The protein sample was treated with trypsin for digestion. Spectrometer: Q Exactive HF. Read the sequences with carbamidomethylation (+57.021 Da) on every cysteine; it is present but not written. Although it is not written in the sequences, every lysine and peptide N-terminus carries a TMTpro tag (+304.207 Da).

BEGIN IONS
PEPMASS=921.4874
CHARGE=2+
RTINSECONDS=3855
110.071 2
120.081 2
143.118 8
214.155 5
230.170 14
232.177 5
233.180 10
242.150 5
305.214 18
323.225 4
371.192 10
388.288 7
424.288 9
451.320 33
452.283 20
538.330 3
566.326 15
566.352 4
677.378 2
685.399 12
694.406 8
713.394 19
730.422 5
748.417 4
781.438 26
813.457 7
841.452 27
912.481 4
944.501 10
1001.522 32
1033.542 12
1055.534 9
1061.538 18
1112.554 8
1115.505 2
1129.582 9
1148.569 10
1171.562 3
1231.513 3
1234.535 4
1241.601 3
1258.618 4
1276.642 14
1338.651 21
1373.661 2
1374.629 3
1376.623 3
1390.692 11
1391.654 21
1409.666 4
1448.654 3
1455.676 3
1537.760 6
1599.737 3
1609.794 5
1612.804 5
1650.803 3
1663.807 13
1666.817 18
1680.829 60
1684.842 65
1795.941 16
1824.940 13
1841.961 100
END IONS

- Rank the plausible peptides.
  FNFQGYSQDK (99%)

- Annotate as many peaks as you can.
  1841.961 -> prec, 451.320 -> y1, 1001.522 -> y6, 841.452 -> b4, 781.438 -> y4, 1391.654 -> b9, 452.283 -> b1, 713.394 -> b3, 1061.538 -> b6, 305.214 -> whole tag, 566.326 -> b2, 1033.542 -> a6, 685.399 -> a3, 1390.692 -> y9, 944.501 -> y5, 1148.569 -> b7, 424.288 -> a1, 1129.582 -> y7, 694.406 -> y3, 1112.554 -> y7-NH3, 813.457 -> a4, 566.352 -> y2, 912.481 -> prec-H2O++, 1258.618 -> b8-H2O, 538.330 -> a2, 1374.629 -> b9-NH3, 120.081 -> imm(F), 677.378 -> y3-NH3

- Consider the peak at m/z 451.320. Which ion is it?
  The ion y1 gives the peak at m/z 451.320; it corresponds to the last residue (K), charge 1+.

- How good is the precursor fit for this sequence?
  The error is -0.1 ppm, given a calculated m/z of 921.4875.

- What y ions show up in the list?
  y1, y2, y3, y4, y5, y6, y7 and y9.

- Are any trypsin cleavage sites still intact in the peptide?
  No missed sites.